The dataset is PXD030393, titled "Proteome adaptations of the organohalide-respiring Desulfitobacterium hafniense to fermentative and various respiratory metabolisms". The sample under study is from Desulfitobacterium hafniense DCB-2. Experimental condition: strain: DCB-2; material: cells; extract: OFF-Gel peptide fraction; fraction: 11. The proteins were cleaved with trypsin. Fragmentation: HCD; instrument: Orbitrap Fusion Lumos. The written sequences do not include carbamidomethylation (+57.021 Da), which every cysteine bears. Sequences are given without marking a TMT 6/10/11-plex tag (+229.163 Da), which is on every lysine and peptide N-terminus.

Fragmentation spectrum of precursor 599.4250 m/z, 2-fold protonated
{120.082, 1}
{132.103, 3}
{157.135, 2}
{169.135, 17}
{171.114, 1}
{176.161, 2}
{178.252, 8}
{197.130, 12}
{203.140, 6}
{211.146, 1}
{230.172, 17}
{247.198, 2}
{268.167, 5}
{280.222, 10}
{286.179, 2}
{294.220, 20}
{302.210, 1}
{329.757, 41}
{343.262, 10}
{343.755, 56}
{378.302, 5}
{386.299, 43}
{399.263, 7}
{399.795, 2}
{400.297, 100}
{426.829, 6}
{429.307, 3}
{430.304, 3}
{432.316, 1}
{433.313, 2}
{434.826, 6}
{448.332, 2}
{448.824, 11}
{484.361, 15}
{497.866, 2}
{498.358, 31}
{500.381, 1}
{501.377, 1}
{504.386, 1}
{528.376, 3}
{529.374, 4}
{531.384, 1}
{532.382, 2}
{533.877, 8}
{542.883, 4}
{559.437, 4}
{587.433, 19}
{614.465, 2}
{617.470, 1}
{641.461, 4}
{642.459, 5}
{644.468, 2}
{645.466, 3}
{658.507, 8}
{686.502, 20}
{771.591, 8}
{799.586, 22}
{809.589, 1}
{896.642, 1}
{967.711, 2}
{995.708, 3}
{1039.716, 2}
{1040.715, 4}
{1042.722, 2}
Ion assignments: 132.103 -> y1, 203.140 -> y2, 230.172 -> intact tag, 268.167 -> int. PVA, 302.210 -> y3, 399.263 -> y4, 448.824 -> b4++, 498.358 -> b5++, 533.877 -> b6++, 559.437 -> a1, 587.433 -> b1, 658.507 -> a2, 686.502 -> b2, 771.591 -> a3, 799.586 -> b3, 896.642 -> b4, 967.711 -> a5, 995.708 -> b5
Peptide matches: {"KVIPVAL": "low", "KVIPVAI": "low"}